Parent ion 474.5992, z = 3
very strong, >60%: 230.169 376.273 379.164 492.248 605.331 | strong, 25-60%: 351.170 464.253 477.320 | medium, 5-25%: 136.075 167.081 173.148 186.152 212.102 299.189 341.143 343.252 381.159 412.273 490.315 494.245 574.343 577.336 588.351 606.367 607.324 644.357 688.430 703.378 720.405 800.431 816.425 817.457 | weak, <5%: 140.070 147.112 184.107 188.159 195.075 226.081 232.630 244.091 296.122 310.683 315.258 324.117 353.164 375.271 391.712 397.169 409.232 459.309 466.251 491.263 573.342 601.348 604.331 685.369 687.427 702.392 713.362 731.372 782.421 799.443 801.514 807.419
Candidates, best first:
#1 [TMT6plex]-C[Methylthio]IIPNETK[TMT6plex], 50%
#2 [TMT6plex]-C[Methylthio]LIPNETK[TMT6plex], 50%
I/L variants: identical fragment masses.
What each peak is, taking the likeliest candidate: 492.248 b2, 230.169 tag ion, 379.164 b1, 605.331 b3, 376.273 y1, 477.320 y2, 464.253 a2, 351.170 a1, 212.102 internal-PN, 720.405 y4, 577.336 a3, 606.367 y3, 800.431 y5-NH3, 588.351 y3-H2O, 341.143 internal-PNE, 703.378 y4-NH3, 816.425 b5, 817.457 y5, 409.232 y5²⁺, 459.309 y2-H2O, 184.107 internal-PN-CO, 702.392 y4-H2O, 244.091 internal-NE, 799.443 y5-H2O, 226.081 internal-NE-H2O

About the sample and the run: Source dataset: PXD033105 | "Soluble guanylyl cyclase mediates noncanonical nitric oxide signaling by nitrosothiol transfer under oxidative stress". The study's record names Mus musculus and Rattus norvegicus. Proteins digested with trypsin, TMT 10-plex labelled, pooled, high-pH RP fractionated; biotinylated (formerly S-nitrosated) peptides enriched by avidin affinity; nano-LC C18 on Orbitrap, data-dependent CID MS/MS. The sample was digested using trypsin. What were the spectra measured on? Q Exactive HF.